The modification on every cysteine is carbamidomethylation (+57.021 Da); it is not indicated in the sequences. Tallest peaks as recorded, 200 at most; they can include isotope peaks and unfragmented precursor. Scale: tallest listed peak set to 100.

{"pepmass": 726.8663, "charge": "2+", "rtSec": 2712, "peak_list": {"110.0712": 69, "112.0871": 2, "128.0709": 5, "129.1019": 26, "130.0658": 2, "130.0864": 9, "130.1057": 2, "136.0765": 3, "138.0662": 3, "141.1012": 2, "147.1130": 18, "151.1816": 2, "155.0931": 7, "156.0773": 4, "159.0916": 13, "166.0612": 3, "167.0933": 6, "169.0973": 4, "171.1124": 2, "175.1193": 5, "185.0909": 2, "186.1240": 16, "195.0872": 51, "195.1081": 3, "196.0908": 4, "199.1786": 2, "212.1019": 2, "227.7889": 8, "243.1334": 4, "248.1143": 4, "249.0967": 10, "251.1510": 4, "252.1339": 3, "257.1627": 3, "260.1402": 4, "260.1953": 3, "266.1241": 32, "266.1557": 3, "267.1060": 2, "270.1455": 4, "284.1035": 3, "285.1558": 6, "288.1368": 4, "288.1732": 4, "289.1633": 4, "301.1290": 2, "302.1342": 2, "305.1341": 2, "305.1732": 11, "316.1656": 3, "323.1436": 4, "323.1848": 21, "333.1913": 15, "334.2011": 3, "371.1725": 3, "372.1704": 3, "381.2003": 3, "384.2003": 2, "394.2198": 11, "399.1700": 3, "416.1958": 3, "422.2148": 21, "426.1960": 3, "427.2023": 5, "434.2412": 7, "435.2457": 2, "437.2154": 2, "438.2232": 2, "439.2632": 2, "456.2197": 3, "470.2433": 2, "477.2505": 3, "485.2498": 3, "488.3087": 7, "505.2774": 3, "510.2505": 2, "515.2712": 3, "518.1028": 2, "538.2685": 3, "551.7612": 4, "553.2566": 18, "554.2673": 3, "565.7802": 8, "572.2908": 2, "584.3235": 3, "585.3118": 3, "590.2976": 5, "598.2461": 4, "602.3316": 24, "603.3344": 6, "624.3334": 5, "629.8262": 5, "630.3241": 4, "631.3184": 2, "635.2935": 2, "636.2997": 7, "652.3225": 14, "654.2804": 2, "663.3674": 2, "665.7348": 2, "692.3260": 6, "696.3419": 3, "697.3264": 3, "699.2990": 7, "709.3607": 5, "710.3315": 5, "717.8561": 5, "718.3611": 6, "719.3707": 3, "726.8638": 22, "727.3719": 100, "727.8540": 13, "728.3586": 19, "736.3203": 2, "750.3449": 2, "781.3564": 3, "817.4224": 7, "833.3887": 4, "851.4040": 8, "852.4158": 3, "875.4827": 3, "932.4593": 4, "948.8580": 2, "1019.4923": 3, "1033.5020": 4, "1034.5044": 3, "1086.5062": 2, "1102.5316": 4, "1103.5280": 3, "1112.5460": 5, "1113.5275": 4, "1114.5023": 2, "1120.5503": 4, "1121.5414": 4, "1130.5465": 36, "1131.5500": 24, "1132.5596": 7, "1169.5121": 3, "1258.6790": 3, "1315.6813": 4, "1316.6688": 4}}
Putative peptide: HGKPTDNTPATWK, probability 0.99
Monoisotopic mass: 1451.7157 Da | Precursor mass error: +1.6 ppm | Share of listed intensity explained: 51% | Bonds covered: 12 of 12 | Source protein: H/ACA ribonucleoprotein complex subunit DKC1 (Dkc1, Q9ESX5) | Neutral mass: 1451.718 Da | Stretches of unproven order: none
Fragment annotation: 147.1130: y1 +K; 333.1913: y2 +W; 434.2412: y3 +T; 505.2774: y4 +A; 602.3316: y5 +P; 817.4224: y7 +NT; 932.4593: y8 +D; 1033.5020: y9 +T; 1130.5465: y10 +P; 565.7802: y10 2+; 629.8262: y11 2+ +K; 1315.6813: y12 +G; 195.0872: b2 +HG; 323.1848: b3 +K; 636.2997: b6 +PTD; 750.3449: b7 +N; 851.4040: b8 +T; 426.1960: b8 2+; 1019.4923: b10 +PA; 510.2505: b10 2+; 1120.5503: b11 +T; 129.1019: y1-H2O; 130.0864: y1-NH3; 316.1656: y2-NH3; 584.3235: y5-H2O; 585.3118: y5-NH3; 1112.5460: y10-H2O; 1113.5275: y10-NH3; 305.1732: b3-H2O; 833.3887: b8-H2O; 1102.5316: b11-H2O; 551.7612: b11-H2O 2+; 167.0933: a2; 717.8561: precursor-H2O 2+; 718.3611: precursor-NH3 2+; 726.8638: precursor 2+; 141.1012: internal-PA-CO; 169.0973: internal-PA; 186.1240: internal-GK; 252.1339: internal-TPA-H2O; 260.1402: internal-TW-CO; 270.1455: internal-TPA; 288.1368: internal-TW; 110.0712: imm. H; 159.0916: imm. W; 130.1057: y1-H2O M+1; 196.0908: b2 M+1; 435.2457: y3 M+1; 603.3344: y5 M+1; 630.3241: y11 2+ M+1; 1034.5044: y9 M+1; 1103.5280: b11-H2O M+1; 1131.5500: y10 M+1; 1132.5596: y10 M+2

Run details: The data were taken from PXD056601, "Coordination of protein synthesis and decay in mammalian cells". In terms of species, the sample is from Mus musculus. Enzyme: trypsin. Spectra were acquired by HCD fragmentation; the instrument was Orbitrap Exploris 480.